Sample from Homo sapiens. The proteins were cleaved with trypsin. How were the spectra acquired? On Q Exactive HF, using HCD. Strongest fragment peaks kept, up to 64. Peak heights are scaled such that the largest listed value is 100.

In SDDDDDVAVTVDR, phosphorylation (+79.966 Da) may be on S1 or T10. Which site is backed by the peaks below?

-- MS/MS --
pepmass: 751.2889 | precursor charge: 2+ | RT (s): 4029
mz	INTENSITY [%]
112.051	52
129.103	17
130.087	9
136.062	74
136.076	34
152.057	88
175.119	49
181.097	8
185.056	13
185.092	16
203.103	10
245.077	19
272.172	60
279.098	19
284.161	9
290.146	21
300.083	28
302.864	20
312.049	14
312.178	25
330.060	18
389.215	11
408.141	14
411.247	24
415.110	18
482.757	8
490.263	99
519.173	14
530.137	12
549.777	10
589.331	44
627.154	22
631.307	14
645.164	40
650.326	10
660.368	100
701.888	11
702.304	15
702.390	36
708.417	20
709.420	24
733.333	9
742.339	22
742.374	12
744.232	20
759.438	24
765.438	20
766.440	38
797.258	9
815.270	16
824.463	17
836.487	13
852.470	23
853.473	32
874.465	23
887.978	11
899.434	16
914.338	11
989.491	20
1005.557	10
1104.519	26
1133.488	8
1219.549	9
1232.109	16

The modification must be on S1, not on T10, to fit y4 at 490.263, y5 at 589.331 and y6 at 660.368. The site is S1, and the peptide is written S[Phospho]DDDDDVAVTVDR.

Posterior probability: 0.99
Matched peaks: 175.119 (y1) | 185.056 (b2-H3PO4) | 290.146 (y2) | 300.083 (b3-H3PO4) | 389.215 (y3) | 415.110 (b4-H3PO4) | 490.263 (y4) | 530.137 (b5-H3PO4) | 589.331 (y5) | 645.164 (b6-H3PO4) | 660.368 (y6) | 702.304 (precursor-H3PO4++) | 744.232 (b7-H3PO4) | 759.438 (y7) | 815.270 (b8-H3PO4) | 874.465 (y8) | 914.338 (b9-H3PO4) | 989.491 (y9) | 1104.519 (y10) | 1219.549 (y11)